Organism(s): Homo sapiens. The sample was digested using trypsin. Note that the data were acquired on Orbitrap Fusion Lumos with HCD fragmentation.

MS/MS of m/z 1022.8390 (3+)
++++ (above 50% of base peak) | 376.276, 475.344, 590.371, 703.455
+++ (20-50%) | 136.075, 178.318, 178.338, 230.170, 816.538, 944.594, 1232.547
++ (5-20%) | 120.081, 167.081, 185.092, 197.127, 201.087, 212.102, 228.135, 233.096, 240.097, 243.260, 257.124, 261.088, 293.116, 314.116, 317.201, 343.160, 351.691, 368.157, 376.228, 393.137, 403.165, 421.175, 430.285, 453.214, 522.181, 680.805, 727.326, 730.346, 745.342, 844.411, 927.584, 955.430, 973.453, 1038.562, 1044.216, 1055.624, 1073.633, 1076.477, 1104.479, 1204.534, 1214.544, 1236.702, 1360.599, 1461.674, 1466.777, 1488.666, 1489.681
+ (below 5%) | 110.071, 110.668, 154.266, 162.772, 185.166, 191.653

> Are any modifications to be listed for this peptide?
Yes, it has a TMT 6/10/11-plex tag on K23.

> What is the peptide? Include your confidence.
EMAEIRDQMQQQLNDYEQLLDVK(tmt) - 0.99

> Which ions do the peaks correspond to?
immonium Y at 136.075, AE internal at 201.087, LN internal at 228.135, whole tag at 230.170, a2 at 233.096, QQ internal at 257.124, b2 at 261.088, YE internal at 293.116, b3-H2O at 314.116, LND internal at 343.160, y1 at 376.276, NDY internal at 393.137, YEQ internal at 421.175, y2 at 475.344, NDYE internal at 522.181, y3 at 590.371, b11++ at 680.805, y4 at 703.455, b6 at 730.346, y5 at 816.538, y6-NH3 at 927.584, y6 at 944.594, b8-H2O at 955.430, b8 at 973.453, y7-H2O at 1055.624, y7 at 1073.633, b9 at 1104.479, b10-H2O at 1214.544, b10 at 1232.547, y8 at 1236.702, b11 at 1360.599, b12 at 1488.666, b12 13C at 1489.681

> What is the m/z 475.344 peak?
Peak m/z 475.344 -> y2: the last 2 residues (VK), charge 1+.

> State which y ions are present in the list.
y1, y2, y3, y4, y5, y6, y7 and y8.